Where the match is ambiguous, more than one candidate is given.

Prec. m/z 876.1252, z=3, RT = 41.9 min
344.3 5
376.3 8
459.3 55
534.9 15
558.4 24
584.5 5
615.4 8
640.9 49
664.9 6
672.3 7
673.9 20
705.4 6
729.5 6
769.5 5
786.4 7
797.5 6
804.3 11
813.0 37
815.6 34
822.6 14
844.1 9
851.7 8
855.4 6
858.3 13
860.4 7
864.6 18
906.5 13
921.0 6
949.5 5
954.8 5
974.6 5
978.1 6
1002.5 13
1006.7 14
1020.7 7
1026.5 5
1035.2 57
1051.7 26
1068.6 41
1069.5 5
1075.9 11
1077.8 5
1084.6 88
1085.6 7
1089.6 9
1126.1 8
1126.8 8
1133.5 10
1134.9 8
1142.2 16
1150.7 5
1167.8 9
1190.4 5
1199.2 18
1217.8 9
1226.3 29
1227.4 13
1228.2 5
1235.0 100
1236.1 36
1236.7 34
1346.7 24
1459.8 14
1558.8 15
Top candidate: (+229.16)-NDVGGGGSESQELVPRPGGNNK(+229.16)
Probability: 99%
Modified residues: a TMT 6/10/11-plex tag on the N-terminus and a TMT 6/10/11-plex tag on K22; Elemental formula: C103[13C]8H182N32[15N]2O39; Calculated monoisotopic mass: 2625.3513 Da; Matched intensity: 65%; Source protein: Smad nuclear-interacting protein 1 (SNIP1, Q8TAD8); Residues: 193-214; Measured neutral mass: 2625.354 Da
Annotated peaks:
344.3 5 b1
376.3 8 y1
459.3 55 b2
534.9 15 y8++
558.4 24 b3
584.5 5 y9++
615.4 8 b4
640.9 49 y10++
664.9 6 b12-H2O++
672.3 7 b5
673.9 20 b12++
705.4 6 y11++
729.5 6 b6
769.5 5 unknown
786.4 7 b7
797.5 6 y6-H2O
804.3 11 y13-H2O++
813.0 37 y13++
815.6 34 y6
822.6 14 unknown
844.1 9 unknown
851.7 8 unknown
855.4 6 b8-H2O
858.3 13 unknown
860.4 7 unknown
864.6 18 unknown
906.5 13 b16++
921.0 6 y15++
949.5 5 y16++
954.8 5 unknown
974.6 5 unknown
978.1 6 y17++
1002.5 13 b9
1006.7 14 y18++
1020.7 7 unknown
1026.5 5 unknown
1035.2 57 y19++
1051.7 26 y8-NH3
1068.6 41 y8
1069.5 5 y8 M+1
1075.9 11 y20-H2O++
1077.8 5 unknown
1084.6 88 y20++
1085.6 7 unknown
1089.6 9 b10
1126.1 8 b21++
1126.8 8 unknown
1133.5 10 unknown
1134.9 8 unknown
1142.2 16 y21++
1150.7 5 y9-NH3
1167.8 9 y9
1190.4 5 unknown
1199.2 18 unknown
1217.8 9 b11
1226.3 29 unknown
1227.4 13 unknown
1228.2 5 unknown
1235.0 100 unknown
1236.1 36 unknown
1236.7 34 unknown
1346.7 24 b12
1459.8 14 b13
1558.8 15 b14

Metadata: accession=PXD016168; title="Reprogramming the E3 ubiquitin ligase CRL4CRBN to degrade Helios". The analysed material came from Homo sapiens. The sample was digested using trypsin. The spectra come from Orbitrap Fusion Lumos, and fragmentation was by CID. The fragment scans are low resolution (about ±0.5 m/z).